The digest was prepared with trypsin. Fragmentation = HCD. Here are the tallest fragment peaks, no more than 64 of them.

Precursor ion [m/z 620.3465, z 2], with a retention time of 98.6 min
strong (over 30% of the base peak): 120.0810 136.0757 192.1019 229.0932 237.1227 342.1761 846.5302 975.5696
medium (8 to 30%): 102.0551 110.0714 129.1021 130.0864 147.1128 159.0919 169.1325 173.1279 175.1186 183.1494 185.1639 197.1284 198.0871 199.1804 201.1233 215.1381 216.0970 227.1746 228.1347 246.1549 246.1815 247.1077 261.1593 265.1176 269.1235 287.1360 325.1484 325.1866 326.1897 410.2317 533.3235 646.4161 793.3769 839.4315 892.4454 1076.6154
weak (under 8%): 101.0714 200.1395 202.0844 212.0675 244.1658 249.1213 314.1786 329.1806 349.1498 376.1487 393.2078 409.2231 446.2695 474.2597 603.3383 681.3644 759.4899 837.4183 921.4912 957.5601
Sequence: YTESLLSSLVK, 99%
Molecular formula: C56H94N12O19
Monoisotopic mass: 1238.6758 Da
Precursor error: +2.1 ppm
Cleavages seen: 8 of 10
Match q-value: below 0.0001
Order not shown by the fragments: S7-L9
Peaks accounted for: 136.0757 Y immonium, 975.5696 y9, 237.1227 a2, 846.5302 y8, 147.1128 y1, 265.1176 b2, 247.1077 b2-H2O, 646.4161 y6, 1076.6154 y10, 129.1021 y1-H2O, 533.3235 y5, 130.0864 y1-NH3, 102.0551 E immonium, 246.1815 y2, 759.4899 y7, 957.5601 y9-H2O, 376.1487 b3-H2O